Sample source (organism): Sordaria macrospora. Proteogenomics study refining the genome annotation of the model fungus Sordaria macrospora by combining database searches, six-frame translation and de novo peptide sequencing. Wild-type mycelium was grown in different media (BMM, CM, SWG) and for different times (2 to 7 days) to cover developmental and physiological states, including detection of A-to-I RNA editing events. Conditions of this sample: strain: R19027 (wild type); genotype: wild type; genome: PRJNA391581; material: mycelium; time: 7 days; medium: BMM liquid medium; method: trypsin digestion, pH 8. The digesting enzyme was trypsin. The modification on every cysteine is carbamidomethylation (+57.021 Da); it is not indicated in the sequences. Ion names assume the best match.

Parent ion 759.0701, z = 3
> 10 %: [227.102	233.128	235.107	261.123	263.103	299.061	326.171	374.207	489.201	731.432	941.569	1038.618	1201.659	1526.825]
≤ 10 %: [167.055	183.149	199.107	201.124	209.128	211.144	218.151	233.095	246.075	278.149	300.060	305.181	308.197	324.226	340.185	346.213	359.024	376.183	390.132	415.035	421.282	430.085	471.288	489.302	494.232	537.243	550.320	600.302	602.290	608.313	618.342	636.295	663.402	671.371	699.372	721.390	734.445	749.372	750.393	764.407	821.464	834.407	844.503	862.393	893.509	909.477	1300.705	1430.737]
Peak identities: y2 +AK = 218.151, y3 +S = 305.181, y5 +LA = 489.302, y6 +E = 618.342, y7 +L = 731.432, y8 +L = 844.503, y9 +P = 941.569, y9(2+) = 471.288, y10 +P = 1038.618, y11 +M[+31.9898] = 1201.659, y12 +V = 1300.705, y14 +PE = 1526.825, b2 +DF = 263.103, b3 +L = 376.183, b5 +PY = 636.295, b6 +L = 749.372, y2-NH3 = 201.124, a2 = 235.107, a6 = 721.390, internal LP-CO = 183.149, internal PE-CO = 199.107, internal LP = 211.144, internal PE = 227.102, internal PY-CO = 233.128, internal PY = 261.123, internal PPL = 308.197, internal PLL = 324.226, internal PEV = 326.171, internal LPE = 340.185, internal LPY = 374.207, internal PPLL = 421.282, internal PEVM[+31.9898] = 489.201, internal PPLLE = 550.320, internal PYLPE = 600.302, internal PPLLEL = 663.402, internal PYLPEV = 699.372
Putative peptide: DFLPYLPEVM[+31.9898]PPLLELASAK
Probability correct: 0.90
Theoretical neutral mass: 2274.1858 Da
Mass error: +1.2 ppm
Share of listed intensity explained: 88%
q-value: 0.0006
Measured neutral mass: 2274.188 Da
Residues the ladder does not order: D1-F2, P4-Y5, P7-E8, L16-A17, A19-K20